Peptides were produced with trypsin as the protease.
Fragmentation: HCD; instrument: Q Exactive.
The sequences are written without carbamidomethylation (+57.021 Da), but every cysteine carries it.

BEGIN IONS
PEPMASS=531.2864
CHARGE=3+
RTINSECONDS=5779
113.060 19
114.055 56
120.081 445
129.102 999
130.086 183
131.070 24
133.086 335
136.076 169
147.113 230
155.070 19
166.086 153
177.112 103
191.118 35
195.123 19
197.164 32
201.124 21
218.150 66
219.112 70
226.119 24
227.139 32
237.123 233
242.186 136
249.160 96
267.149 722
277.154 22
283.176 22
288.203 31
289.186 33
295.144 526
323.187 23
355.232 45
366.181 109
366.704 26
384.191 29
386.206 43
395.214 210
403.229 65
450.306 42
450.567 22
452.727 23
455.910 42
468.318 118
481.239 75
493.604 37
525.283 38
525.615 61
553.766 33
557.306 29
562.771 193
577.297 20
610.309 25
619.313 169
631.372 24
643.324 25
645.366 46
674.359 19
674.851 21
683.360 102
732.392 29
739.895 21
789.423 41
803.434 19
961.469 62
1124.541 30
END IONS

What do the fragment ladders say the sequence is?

The precursor ion at m/z 531.2864 carries charge 3+, so its neutral mass is 1590.837 Da.

From the C-terminus, the y series, with water plus one proton (19.018) as its origin:
y1 147.113: +128.095 = K
y2 218.150: +71.037 = A
y3 289.186: +71.036 = A
y4 403.229: +114.043 = N
y6 645.366: +242.137 = tentatively E + L/I, or K + N, order unknown
y7 732.392: +87.026 = S
y8 789.423: +57.031 = G
y10 961.469: +172.046 = tentatively D + G, order unknown
y11 1124.541: +163.072 = Y
End of the y ladder to MH+: 467.30 = a gap, left open

The b-ion series, read from the N-terminus, with a start of 1.007 (one proton):
b1 114.055: +113.048 = A with the terminal +42.01
b2 227.139: +113.084 = L/I
b3 355.232: +128.093 = K
b4 468.318: +113.086 = L/I
b? 803.434: +335.116 = a gap, left open

What the steps support is (ac)-ALKLY[172.046]GS[242.137]NAAK; they leave the rest open. Mass does not tell L from I, so L stands for either.

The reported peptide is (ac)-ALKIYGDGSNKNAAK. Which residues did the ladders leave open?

- GD: calculated 172.048, observed 172.046
- NK: calculated 242.138, observed 242.137
The whole peptide comes to 1590.837 Da, against 1590.837 measured.

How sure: near certain
What each peak is: b1 (114.055), y1-H2O (129.102), y1-NH3 (130.086), imm. Y (136.076), y1 (147.113), y2-NH3 (201.124), y2 (218.150), b2 (227.139), y3 (289.186), y6^2 (323.187), b3 (355.232), y7^2 (366.704), y4-NH3 (386.206), y8^2 (395.214), y4 (403.229), b4-H2O (450.306), y9^2 (452.727), y13^3 (455.910), b4 (468.318), y10^2 (481.239), y14^3 (493.604), p-H2O^3 (525.283), p-NH3^3 (525.615), y11-H2O^2 (553.766), y11^2 (562.771), y12-H2O^2 (610.309), y12^2 (619.313), b12-H2O^2 (643.324), y6 (645.366), y13-H2O^2 (674.359), y13-NH3^2 (674.851), y13^2 (683.360), y7 (732.392), y14^2 (739.895), y8 (789.423), b7 (803.434), y10 (961.469), y11 (1124.541)